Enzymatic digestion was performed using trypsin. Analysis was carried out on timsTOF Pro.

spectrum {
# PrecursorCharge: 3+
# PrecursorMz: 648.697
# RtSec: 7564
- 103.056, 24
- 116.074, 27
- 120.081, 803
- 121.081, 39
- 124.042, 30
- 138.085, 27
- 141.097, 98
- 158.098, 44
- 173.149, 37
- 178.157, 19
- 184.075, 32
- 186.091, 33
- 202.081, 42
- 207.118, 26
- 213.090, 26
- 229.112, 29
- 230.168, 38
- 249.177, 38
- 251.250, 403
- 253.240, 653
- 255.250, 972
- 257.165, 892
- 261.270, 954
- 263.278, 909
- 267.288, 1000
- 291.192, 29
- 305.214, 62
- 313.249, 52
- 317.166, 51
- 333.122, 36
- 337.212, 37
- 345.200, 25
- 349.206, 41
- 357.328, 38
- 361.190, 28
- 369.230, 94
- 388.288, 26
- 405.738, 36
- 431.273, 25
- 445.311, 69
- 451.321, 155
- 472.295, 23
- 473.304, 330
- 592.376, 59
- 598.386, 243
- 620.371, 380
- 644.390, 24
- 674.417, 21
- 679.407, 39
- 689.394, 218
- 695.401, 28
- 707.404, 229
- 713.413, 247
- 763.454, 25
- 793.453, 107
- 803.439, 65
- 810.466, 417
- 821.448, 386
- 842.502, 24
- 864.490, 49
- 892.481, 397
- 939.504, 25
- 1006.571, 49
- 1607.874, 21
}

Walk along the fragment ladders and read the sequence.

For the precursor at m/z 648.697 in charge state 3+, the neutral mass is 1943.069 Da.

y ladder from the C-terminus, baseline water + proton = 19.018:
y1 451.321: +432.303 = K(+304.21)
y2 598.386: +147.065 = F
y3 713.413: +115.027 = D
y4 810.466: +97.053 = P
y5 939.504: +129.038 = E
From the end of the y ladder to the whole peptide (MH+): 1004.57 = a gap, not read here

b ions read from the N-terminal end; the starting point is a proton (1.007):
b2 473.304: +472.297 = a gap that could be A + P, after taking off the terminal +304.21
b3 620.371: +147.067 = F
b4 707.404: +87.033 = S
b5 821.448: +114.044 = N
b6 892.481: +71.033 = A

b 892.481 plus y 939.504 differs from the neutral mass plus two protons by 113.10 = L/I

Reading, N- to C-terminus: [472.297]FSNALEPDFK[+304.2071] (unresolved stretches are given as masses). Mass does not tell L from I, so L stands for either.

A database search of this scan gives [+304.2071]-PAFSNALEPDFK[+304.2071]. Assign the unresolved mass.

Gap 472.297 -> [+304.2071]-PA (472.297)
The peptide's calculated mass is 1943.065 Da.

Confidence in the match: almost certain, 99%
Ion assignments:
Imm-F	120.081
whole tag	305.214
y4++	405.738
a2	445.311
y1	451.321
b2	473.304
a3	592.376
y2	598.386
b3	620.371
a4	679.407
b4-H2O	689.394
y3-H2O	695.401
b4	707.404
y3	713.413
a5	793.453
b5-H2O	803.439
y4	810.466
b5	821.448
a6	864.490
b6	892.481
y5	939.504